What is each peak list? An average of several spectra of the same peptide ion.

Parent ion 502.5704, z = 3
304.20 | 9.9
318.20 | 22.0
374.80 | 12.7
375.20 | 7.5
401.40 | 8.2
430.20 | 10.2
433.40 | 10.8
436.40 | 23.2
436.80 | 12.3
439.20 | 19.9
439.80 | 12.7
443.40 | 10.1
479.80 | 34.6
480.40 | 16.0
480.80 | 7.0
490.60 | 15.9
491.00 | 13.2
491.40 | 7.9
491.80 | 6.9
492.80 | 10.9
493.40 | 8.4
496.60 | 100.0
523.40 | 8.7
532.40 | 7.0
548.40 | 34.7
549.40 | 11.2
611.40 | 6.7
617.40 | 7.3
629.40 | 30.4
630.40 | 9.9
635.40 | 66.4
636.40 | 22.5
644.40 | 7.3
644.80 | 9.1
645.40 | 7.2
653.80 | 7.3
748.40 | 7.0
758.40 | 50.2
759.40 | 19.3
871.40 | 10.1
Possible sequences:
1. VTELGEELSDEER	high, 99%
Formula: C61H100N16O28 | Share of listed intensity explained: 76% | Bond coverage: 7 of 12 | Residues whose order the peaks leave open: V1-L4, G5-E6, E12-R13
Annotation:
y2: 304.20
y5^2: 318.20
y6^2: 374.80
y3: 433.40
b8^2: 436.40
y7^2: 439.20
b4: 443.40
b9^2: 479.80
precursor-18^3: 496.60
y9^2: 532.40
y4: 548.40
y4 M+1: 549.40
b6-18: 611.40
y5-18: 617.40
b6: 629.40
b6 M+1: 630.40
y5: 635.40
y5 M+1: 636.40
y11-18^2: 644.40
y6: 748.40
b7: 758.40
b7 M+1: 759.40
b8: 871.40

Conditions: The sample comes from Danio rerio. Note that fragmentation was by CID. MS2 resolution: low (0.5 m/z tolerance).